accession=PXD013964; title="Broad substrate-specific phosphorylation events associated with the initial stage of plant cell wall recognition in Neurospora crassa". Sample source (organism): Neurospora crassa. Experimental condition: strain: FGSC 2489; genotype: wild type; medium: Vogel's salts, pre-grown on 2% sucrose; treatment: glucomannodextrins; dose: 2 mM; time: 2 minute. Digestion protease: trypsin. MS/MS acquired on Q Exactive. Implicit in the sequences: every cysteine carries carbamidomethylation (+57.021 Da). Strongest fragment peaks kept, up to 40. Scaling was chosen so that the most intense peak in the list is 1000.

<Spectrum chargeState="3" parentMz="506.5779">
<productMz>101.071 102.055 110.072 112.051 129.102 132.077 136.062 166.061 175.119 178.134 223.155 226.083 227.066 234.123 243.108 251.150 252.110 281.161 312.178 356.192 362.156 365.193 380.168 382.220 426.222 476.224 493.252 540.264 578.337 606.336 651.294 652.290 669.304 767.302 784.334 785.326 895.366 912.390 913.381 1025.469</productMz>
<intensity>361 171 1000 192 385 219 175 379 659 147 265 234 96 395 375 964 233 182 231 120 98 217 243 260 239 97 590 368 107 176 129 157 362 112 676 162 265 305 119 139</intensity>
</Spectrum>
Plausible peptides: {"LHNQIQDENNHR": 0.99}
Modifications: none | Mass error: -0.8 ppm | Intensity explained: 72% | Cleavages seen: 10 of 11 | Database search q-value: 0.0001 | Taxon: Neurospora crassa | Measured neutral mass: 1516.712 Da | Residues whose order the peaks leave open: L1-H2
Annotation: 101.071 Imm-Q; 102.055 Imm-E; 110.072 Imm-H; 175.119 y1; 223.155 a2; 243.108 int. NQ; 251.150 b2; 252.110 int. HN; 312.178 y2; 356.192 int. NQI; 365.193 b3; 380.168 int. HNQ; 426.222 y3; 476.224 b4-NH3; 493.252 b4; 540.264 y4; 578.337 a5; 606.336 b5; 651.294 y5-H2O; 669.304 y5; 767.302 y6-NH3; 784.334 y6; 895.366 y7-NH3; 912.390 y7; 1025.469 y8